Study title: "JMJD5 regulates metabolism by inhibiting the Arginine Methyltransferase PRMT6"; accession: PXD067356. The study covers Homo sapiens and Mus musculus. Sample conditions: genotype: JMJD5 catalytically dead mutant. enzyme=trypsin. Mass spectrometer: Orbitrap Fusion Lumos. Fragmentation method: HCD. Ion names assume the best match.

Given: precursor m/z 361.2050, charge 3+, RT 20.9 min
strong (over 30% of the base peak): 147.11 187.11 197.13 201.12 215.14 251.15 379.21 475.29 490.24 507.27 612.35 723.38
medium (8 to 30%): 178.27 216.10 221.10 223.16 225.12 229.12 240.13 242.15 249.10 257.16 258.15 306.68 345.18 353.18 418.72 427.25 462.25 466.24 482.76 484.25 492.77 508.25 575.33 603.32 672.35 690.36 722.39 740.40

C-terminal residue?
Lysine, written K.

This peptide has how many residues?
Its length is 9 residues.

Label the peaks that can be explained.
y1 at 147.11 | a2 at 201.12 | internal-SQ at 216.10 | internal-HI-28 at 223.16 | b2 at 229.12 | internal-LQ at 242.15 | internal-HI at 251.15 | y2-18 at 257.16 | y2-17 at 258.15 | y5^2+ at 306.68 | y3-17 at 345.18 | internal-LQH at 379.21 | y7^2+ at 427.25 | internal-QHIS at 466.24 | y4 at 475.29 | y8-18^2+ at 482.76 | internal-ELQH at 508.25 | y5 at 612.35 | y6-18 at 722.39 | y6-17 at 723.38 | y6 at 740.40

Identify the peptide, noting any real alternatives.
1. VELQHISQK [secure, 99%]

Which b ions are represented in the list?
b2.